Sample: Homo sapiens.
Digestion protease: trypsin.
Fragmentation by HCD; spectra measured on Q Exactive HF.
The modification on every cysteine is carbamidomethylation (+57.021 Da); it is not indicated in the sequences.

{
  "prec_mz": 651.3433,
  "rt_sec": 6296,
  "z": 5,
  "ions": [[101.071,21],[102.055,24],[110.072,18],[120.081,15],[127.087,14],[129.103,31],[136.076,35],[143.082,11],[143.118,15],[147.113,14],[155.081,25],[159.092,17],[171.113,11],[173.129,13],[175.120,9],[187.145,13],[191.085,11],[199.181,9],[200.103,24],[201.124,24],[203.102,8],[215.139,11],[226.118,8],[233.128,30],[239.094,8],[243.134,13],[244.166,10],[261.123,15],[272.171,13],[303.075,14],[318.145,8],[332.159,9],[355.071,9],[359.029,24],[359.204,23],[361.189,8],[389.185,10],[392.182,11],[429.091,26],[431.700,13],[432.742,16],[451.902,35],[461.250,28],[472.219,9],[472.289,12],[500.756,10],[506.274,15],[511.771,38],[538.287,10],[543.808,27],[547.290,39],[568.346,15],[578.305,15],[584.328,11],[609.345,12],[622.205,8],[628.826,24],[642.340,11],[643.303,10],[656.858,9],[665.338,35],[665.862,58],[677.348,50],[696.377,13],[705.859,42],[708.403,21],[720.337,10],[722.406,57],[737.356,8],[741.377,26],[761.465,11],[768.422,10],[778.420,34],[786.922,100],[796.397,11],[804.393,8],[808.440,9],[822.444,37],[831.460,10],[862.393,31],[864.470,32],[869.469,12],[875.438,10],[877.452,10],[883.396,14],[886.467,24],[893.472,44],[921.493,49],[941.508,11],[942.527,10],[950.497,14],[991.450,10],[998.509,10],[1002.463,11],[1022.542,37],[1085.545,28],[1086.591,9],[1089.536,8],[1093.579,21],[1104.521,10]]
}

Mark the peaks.
- y1, 175.120
- y2, 272.171
- y3, 359.204
- y4, 472.289
- y5, 609.345
- y6, 696.377
- y8, 864.470
- y8^2, 432.742
- y9, 921.493
- y9^2, 461.250
- y10, 1022.542
- y10^2, 511.771
- y11, 1093.579
- y11^2, 547.290
- y12^2, 628.826
- y13^2, 677.348
- y13^3, 451.902
- y14^2, 705.859
- y15^2, 741.377
- b11^2, 584.328
- b12^2, 665.862
- b13^2, 722.406
- b14^2, 786.922
- b15^2, 822.444
- b16^2, 886.467
- b18^2, 950.497
- y11-18^2, 538.287
- y16-18^2, 796.397
- b12-18^2, 656.858
- b14-17^2, 778.420
- b16-18^2, 877.452
- b18-18^2, 941.508
- GP-28 internal, 127.087
- GP internal, 155.081
- LS-28 internal, 173.129
- AQ internal, 200.103
- LS internal, 201.124
- LE-28 internal, 215.139
- PAG internal, 226.118
- PY-28 internal, 233.128
- LE internal, 243.134
- PY internal, 261.123
- GPY internal, 318.145
- PYA internal, 332.159
- PASHI internal, 506.274
- Q immonium, 101.071
- E immonium, 102.055
- H immonium, 110.072
- Y immonium, 136.076

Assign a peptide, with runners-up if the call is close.
KLSLQERPAGSYLEAQAGPYATGPASHISPR
Est. probability: 0.99

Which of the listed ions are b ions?
b11, b12, b13, b14, b15, b16 and b18.

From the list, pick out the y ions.
y1, y2, y3, y4, y5, y6, y8, y9, y10, y11, y12, y13, y14 and y15.

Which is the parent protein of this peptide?
Calcium/calmodulin-dependent protein kinase kinase 1 (CAMKK1, Q8N5S9), residues 72 to 102.

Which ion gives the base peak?
It is b14^2 at m/z 786.922: the first 14 residues (KLSLQERPAGSYLE), charge 2+.